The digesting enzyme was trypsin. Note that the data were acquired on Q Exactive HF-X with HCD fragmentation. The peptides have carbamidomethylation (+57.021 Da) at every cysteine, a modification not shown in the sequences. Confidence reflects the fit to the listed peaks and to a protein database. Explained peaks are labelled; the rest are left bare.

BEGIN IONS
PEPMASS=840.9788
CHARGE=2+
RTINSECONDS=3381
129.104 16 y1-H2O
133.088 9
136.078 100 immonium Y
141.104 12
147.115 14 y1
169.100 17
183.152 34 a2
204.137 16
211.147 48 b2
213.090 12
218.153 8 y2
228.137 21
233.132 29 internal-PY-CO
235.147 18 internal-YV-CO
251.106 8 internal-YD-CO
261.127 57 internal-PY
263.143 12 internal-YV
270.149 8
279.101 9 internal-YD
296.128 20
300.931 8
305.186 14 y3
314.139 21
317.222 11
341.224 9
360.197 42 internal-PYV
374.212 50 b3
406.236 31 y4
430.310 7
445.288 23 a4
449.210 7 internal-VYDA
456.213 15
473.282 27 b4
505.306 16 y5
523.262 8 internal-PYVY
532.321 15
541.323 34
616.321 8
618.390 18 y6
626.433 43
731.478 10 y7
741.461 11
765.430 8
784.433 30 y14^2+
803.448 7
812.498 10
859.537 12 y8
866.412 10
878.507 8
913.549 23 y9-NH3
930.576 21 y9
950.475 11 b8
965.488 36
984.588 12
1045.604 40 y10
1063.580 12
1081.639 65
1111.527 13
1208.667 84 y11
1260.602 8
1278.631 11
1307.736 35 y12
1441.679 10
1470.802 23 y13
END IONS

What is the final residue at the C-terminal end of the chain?
Lysine, written K.

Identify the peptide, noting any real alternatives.
* LPYVYDAQILVTSAK: 0.99
Further peaks fit a co-eluting peptide: DKGMLASYVPDTYPATADPVLLGK (3+, m/z 841.44): y2 204.137, y3 317.222, y4 430.310, b6 616.321, y6 626.433, y7 741.461, y8 812.498, b9 965.488, y10 984.588, y11 1081.639, b13 1441.679